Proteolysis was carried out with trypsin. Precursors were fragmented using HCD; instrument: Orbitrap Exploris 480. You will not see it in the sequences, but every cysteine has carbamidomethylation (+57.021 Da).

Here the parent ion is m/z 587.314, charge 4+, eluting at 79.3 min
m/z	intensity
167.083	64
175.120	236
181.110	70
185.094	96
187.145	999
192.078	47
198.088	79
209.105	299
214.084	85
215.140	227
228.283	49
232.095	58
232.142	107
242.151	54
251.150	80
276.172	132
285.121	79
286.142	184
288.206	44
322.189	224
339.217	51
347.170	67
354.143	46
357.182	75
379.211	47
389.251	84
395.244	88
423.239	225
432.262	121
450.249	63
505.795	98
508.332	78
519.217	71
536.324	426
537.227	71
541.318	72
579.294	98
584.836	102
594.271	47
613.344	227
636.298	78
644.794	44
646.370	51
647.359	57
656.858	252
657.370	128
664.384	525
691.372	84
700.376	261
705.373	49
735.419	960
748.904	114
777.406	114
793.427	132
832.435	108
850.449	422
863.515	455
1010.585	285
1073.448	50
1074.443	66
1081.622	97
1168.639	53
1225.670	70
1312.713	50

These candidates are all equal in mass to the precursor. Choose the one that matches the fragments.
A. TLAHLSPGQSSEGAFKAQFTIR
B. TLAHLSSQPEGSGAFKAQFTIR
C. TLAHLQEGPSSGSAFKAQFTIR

C fits best.

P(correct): 0.99
Assignments:
175.120  y1 +R
288.206  y2 +I
389.251  y3 +T
735.419  y6 +AQF
863.515  y7 +K
432.262  y7^2+
1010.585  y8 +F
505.795  y8^2+
1081.622  y9 +A
541.318  y9^2+
584.836  y10^2+ +S
1225.670  y11 +G
613.344  y11^2+
1312.713  y12 +S
656.858  y12^2+
700.376  y13^2+ +S
748.904  y14^2+ +P
777.406  y15^2+ +G
215.140  b2 +TL
423.239  b4 +AH
536.324  b5 +L
664.384  b6 +Q
793.427  b7 +E
850.449  b8 +G
691.372  y13-H2O^2+
646.370  b6-H2O
647.359  b6-NH3
832.435  b8-H2O
187.145  a2
395.244  a4
508.332  a5
167.083  PS-H2O internal
181.110  AH-CO internal
185.094  PS internal
209.105  AH internal
214.084  SSG-H2O internal
232.095  SSG internal
242.151  LQ internal
251.150  HL internal
276.172  FK internal
322.189  LAH internal
379.211  HLQ internal
450.249  AHLQ internal